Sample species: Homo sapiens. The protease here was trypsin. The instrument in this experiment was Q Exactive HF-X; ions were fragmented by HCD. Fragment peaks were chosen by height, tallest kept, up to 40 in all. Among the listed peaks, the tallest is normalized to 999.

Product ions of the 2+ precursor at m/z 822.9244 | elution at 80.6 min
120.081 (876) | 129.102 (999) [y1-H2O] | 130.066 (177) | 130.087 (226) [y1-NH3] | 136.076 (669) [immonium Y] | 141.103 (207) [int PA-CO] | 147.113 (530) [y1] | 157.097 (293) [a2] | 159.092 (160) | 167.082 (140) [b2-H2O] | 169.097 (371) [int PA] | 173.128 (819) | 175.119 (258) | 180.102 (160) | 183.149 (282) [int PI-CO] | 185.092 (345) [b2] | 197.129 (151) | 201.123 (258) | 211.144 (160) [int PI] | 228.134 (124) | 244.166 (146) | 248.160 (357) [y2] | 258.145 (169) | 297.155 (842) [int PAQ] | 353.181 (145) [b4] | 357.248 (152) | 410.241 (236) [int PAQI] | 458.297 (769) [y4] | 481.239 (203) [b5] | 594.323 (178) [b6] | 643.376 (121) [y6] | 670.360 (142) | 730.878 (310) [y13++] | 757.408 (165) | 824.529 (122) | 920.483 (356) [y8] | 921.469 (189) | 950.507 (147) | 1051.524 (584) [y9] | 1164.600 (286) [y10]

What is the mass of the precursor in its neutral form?
In daltons, 1643.834, from (m/z − 1.00728) × 2.

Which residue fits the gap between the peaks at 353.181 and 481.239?
For a gap of 128.058, the match is glutamine (Q), with residue mass 128.059.

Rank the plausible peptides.
#1 PSPAQIMYNGQPITK (confidence 0.99)

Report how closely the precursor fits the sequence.
Calculation gives m/z 822.9243, hence an error of +0.1 ppm.

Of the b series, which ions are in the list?
b2, b4, b5 and b6.